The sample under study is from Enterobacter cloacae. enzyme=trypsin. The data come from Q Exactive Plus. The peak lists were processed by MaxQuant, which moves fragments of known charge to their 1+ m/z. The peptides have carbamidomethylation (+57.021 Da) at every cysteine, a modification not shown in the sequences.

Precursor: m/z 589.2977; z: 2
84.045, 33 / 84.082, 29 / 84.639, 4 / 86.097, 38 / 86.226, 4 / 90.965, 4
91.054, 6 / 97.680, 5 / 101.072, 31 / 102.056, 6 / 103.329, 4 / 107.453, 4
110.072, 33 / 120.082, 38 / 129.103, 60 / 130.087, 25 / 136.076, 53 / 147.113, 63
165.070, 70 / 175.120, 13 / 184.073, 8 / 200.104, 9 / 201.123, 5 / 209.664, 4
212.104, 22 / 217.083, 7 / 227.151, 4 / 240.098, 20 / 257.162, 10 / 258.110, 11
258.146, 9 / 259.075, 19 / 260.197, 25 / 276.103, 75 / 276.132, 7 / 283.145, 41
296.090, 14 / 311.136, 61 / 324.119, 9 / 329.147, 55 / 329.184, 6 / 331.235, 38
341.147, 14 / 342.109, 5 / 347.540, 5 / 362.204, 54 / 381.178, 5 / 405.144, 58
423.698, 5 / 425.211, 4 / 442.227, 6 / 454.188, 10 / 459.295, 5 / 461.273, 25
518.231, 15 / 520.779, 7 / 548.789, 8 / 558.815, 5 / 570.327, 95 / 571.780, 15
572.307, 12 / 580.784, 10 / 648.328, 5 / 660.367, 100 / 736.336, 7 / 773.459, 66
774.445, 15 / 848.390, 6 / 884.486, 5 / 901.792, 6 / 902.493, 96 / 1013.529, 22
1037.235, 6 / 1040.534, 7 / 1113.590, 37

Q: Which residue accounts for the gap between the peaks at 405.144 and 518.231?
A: They sit 113.087 apart, and that matches leucine or isoleucine (L/I) (residue mass 113.084).

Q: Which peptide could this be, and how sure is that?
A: M[Oxidation]QELAQVSQK, 0.99

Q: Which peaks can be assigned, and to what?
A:
| m/z | ion |
|---|---|
| 660.367 | y6 |
| 902.493 | y8 |
| 276.103 | b2 |
| 773.459 | y7 |
| 147.113 | y1 |
| 129.103 | y1-18 |
| 405.144 | b3 |
| 362.204 | y3 |
| 86.097 | Imm-L/I |
| 84.045 | Imm-E-18 |
| 101.072 | Imm-Q |
| 84.082 | Imm-K-17 |
| 461.273 | y4 |
| 130.087 | y1-17 |
| 1013.529 | y9-17 |
| 212.104 | b2-64 |
| 240.098 | internal-QE-18 |
| 259.075 | b2-17 |
| 518.231 | b4 |
| 341.147 | b3-64 |
| 572.307 | y5-17 |
| 258.110 | internal-QE |
| 580.784 | precursor-17^2 |
| 257.162 | y2-18 |
| 258.146 | y2-17 |
| 200.104 | internal-AQ |
| 102.056 | Imm-E |
| 884.486 | y8-18 |

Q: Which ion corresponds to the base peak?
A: m/z 660.367 represents y6, namely the last 6 residues (AQVSQK), charge 1+.

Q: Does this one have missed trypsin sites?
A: No.